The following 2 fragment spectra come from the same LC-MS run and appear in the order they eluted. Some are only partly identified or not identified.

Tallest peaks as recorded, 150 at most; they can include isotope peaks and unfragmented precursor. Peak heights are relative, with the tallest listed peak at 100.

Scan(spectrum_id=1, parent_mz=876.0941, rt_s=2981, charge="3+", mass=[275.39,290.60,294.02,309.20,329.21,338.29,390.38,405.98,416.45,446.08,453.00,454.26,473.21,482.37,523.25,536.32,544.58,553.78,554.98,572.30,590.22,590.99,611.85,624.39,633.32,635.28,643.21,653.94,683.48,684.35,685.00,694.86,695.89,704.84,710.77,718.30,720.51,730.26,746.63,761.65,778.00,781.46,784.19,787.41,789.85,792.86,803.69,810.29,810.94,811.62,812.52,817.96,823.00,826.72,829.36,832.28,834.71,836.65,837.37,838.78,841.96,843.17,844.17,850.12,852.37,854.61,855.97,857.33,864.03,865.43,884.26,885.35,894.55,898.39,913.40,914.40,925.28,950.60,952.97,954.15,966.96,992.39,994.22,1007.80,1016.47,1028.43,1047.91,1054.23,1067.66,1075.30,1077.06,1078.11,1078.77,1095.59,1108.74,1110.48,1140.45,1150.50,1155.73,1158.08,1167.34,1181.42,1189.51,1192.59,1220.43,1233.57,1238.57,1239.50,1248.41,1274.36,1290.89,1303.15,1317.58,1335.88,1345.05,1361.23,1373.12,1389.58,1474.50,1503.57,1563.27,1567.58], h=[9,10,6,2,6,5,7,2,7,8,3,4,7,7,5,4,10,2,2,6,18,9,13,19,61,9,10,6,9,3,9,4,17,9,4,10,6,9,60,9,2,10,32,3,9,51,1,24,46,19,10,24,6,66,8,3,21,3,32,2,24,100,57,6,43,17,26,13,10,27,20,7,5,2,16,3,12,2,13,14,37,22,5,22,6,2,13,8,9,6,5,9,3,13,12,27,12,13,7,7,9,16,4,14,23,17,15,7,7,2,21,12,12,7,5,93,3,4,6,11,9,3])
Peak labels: y5 at 473.21; y7 at 643.21; y8 at 730.26; y12 at 1054.23; y15^2+ at 633.32; y19^2+ at 781.46; y24^2+ at 1007.80; b11 at 898.39; b16 at 1361.23; b24^2+ at 992.39; b19-98 at 1474.50; b21-18^2+ at 854.61; b28-18^2+ at 1140.45
Best candidate: (+42.01)-AAAVLSGASAGS(+79.97)PAGAPGGPGGLSAVGSGPR
Confidence: 60%
Alternatives: (+42.01)-AAAVLSGAS(+79.97)AGSPAGAPGGPGGLSAVGSGPR, probability 25%; (+42.01)-AAAVLS(+79.97)GASAGSPAGAPGGPGGLSAVGSGPR, probability 10%
The doubt is over which residue is modified.
From protein: Proline-, glutamic acid- and leucine-rich protein 1 (Pelp1, Q9DBD5)

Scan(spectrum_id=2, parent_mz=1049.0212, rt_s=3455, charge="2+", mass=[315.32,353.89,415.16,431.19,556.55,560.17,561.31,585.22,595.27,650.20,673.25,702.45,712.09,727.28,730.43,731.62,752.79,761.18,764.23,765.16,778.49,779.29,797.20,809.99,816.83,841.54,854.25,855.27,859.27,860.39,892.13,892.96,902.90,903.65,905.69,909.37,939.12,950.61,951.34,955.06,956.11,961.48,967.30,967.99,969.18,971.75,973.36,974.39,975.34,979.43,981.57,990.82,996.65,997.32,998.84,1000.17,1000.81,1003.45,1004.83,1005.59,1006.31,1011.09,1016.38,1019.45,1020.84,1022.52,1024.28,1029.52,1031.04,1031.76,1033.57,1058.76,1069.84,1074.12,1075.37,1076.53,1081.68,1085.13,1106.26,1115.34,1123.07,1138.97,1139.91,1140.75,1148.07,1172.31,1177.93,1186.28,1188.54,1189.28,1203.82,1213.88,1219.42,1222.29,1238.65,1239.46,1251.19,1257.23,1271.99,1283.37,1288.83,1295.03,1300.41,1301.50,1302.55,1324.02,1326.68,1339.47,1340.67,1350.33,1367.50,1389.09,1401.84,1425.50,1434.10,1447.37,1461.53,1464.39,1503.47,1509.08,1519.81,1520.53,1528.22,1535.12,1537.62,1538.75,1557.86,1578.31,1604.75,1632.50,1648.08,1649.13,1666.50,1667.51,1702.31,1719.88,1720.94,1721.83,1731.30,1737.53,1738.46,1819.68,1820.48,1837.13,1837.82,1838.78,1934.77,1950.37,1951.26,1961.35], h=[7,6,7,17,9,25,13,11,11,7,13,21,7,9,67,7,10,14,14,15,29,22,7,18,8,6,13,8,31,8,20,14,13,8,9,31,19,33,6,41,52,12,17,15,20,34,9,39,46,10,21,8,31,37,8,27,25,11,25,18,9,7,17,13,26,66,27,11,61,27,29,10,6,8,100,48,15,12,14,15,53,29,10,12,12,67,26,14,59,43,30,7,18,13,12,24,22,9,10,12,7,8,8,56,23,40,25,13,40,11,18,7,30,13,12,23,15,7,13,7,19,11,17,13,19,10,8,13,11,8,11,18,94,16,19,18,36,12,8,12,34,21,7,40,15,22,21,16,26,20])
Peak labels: y4 at 431.19; y5 at 560.17; y6 at 673.25; y7 at 730.43; y8 at 859.27; y9 at 974.39; y10 at 1075.37; y11 at 1188.54; y12 at 1301.50; b7 at 909.37; b8 at 1022.52; b10 at 1238.65; b11 at 1367.50; b13 at 1537.62; b14 at 1666.50; y8-18 at 841.54; y7 M+1 at 731.62; y8 M+1 at 860.39; y10 M+1 at 1076.53; y12 M+1 at 1302.55; b13 M+1 at 1538.75; b14 M+1 at 1667.51
Best candidate: EFLENYLLTDEGLEAVNK
Confidence: 99%
Precursor mass error: -1.7 ppm | Intensity explained: 25% | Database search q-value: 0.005 | From protein: Maltose/maltodextrin-binding periplasmic protein (malE, P0AEX9) | Order not fixed by the main ion series: E1-Y6, A15-K18

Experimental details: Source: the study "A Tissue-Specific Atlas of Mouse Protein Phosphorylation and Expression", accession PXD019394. organism=Mus musculus. Conditions of this sample: run type: fraction series; material: testis; extract: phosphopeptides, SCX-IMAC enrichment; fraction: 1. The digest was prepared with trypsin. Spectra from LTQ Orbitrap, fragmentation method CID. MS2 resolution: low (0.5 m/z tolerance).